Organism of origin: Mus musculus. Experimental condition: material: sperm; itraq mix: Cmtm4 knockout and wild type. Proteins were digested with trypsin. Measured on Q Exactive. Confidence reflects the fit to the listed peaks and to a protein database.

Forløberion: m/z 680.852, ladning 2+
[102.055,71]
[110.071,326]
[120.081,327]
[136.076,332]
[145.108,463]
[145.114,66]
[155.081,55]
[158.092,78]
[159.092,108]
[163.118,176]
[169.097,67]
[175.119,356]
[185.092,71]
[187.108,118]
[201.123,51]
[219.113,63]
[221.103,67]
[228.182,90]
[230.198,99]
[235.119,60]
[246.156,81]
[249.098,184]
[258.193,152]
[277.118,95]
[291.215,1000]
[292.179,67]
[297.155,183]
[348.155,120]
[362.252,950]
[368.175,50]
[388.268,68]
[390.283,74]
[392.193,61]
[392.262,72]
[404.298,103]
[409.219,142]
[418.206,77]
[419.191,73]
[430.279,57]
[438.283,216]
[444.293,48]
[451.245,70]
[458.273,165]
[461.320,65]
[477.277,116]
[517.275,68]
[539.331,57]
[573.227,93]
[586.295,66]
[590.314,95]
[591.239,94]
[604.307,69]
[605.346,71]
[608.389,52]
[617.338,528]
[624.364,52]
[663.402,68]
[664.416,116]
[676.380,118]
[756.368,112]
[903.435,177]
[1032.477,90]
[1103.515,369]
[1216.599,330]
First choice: [+144.1021]-IAEFAFEYAR [almost certain]
Modifications: an iTRAQ 4-plex tag on the N-terminus; Calculated mass: 1359.6945 Da; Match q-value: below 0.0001; Species: Mus musculus
Peak annotations: 175.119 -> y1, 246.156 -> y2, 409.219 -> y3, 756.368 -> y6, 903.435 -> y7, 1032.477 -> y8, 1103.515 -> y9, 258.193 -> b1, 458.273 -> b3, 605.346 -> b4, 676.380 -> b5, 158.092 -> y1-NH3, 392.193 -> y3-NH3, 230.198 -> a1, 430.279 -> a3, 348.155 -> internal-AEF, 419.191 -> internal-AEFA, 102.055 -> imm. E, 120.081 -> imm. F, 136.076 -> imm. Y, 145.108 -> cleaved tag